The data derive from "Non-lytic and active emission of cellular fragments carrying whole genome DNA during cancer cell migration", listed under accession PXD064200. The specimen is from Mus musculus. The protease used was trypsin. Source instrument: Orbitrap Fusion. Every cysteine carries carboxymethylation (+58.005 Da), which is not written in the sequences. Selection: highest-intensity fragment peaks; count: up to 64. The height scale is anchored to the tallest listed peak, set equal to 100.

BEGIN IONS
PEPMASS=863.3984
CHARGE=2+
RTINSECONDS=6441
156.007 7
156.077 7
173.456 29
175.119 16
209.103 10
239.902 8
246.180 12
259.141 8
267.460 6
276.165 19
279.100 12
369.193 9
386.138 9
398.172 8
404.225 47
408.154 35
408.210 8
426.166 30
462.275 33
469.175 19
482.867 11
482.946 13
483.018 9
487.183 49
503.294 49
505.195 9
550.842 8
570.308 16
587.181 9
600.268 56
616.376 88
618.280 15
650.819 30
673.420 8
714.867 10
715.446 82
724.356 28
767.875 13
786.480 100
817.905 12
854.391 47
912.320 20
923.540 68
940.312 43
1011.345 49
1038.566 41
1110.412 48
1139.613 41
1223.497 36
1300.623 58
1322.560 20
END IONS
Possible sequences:
1. [Formyl]-YSFCTDHAVLVQTR | favoured
2. YS[Formyl]FCTDHAVLVQTR | outside chance
The fragments leave the site open.
Protein: Fibronectin (Fn1, P11276)
Peak identities for the leading candidate: 175.12 (y_1+) | 276.17 (y_2+) | 404.23 (y_3+) | 503.29 (y_4+) | 616.38 (y_5+) | 715.45 (y_6+) | 786.48 (y_7+) | 923.54 (y_8+) | 462.28 (y_8++) | 1038.57 (y_9+) | 1139.61 (y_10+) | 570.31 (y_10++) | 1300.62 (y_11+) | 650.82 (y_11++) | 724.36 (y_12++) | 767.88 (y_13++) | 279.10 (b_2+) | 426.17 (b_3+) | 587.18 (b_4+) | 940.31 (b_7+) | 1011.35 (b_8+) | 1110.41 (b_9+) | 1223.50 (b_10+) | 1322.56 (b_11+) | 259.14 (y_2-NH3+) | 408.15 (b_3-H2O+) | 398.17 (a_3+) | 912.32 (a_7+) | 854.39 (precursor-H2O++) | 209.10 (HA internal)